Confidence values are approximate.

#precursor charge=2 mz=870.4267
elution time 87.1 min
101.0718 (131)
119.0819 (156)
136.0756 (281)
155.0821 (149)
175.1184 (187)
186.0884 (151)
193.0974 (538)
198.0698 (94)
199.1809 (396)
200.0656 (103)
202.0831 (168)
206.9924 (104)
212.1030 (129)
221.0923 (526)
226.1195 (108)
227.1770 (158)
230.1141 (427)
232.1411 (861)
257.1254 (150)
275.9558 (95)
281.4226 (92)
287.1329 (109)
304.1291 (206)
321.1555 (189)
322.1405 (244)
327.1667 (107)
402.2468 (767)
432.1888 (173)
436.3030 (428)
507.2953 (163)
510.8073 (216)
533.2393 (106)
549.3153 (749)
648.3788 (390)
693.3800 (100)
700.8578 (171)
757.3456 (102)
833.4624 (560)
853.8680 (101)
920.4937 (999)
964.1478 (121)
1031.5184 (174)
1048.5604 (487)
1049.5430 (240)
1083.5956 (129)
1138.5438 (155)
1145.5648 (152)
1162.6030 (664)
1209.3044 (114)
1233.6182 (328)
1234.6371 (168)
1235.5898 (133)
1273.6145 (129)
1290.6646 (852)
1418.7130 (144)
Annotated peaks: 175.1184 is y1 +R, 232.1411 is y2 +G, 402.2468 is y4 +GL, 549.3153 is y5 +F, 648.3788 is y6 +V, 833.4624 is y8 +GQ, 920.4937 is y9 +S, 1048.5604 is y10 +Q, 1162.6030 is y11 +N, 1233.6182 is y12 +A, 1290.6646 is y13 +G, 1418.7130 is y14 +Q, 221.0923 is b2 +GY, 322.1405 is b3 +T, 1031.5184 is y10-17, 1145.5648 is y11-17, 1273.6145 is y13-17, 700.8578 is y14-18^2+, 304.1291 is b3-18, 432.1888 is b4-18, 193.0974 is a2, 186.0884 is internal-QG, 212.1030 is internal-TQ-18, 230.1141 is internal-TQ, 257.1254 is internal-QGA, 287.1329 is internal-TQG, 101.0718 is immonium Q, 136.0756 is immonium Y
Candidates, best first:
- GYTQGANQSGQVFGLGR (0.99)
Mods: none
Backbone bonds with an ion: 13 of 16
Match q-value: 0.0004
From protein: Calponin-2 (CNN2, Q99439)
Location: 250-266
Taxon: Homo sapiens
Measured neutral mass: 1738.839 Da
Stretches of unproven order: G1-Y2, G10-Q11, G14-L15

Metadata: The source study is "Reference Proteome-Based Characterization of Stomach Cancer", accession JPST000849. Source organism: Homo sapiens. Experimental condition: strain: MKN-45; material: cells; health: stomach cancer; fraction: fraction 7. Protease used: trypsin. The instrument was Q Exactive, and the fragmentation method was HCD.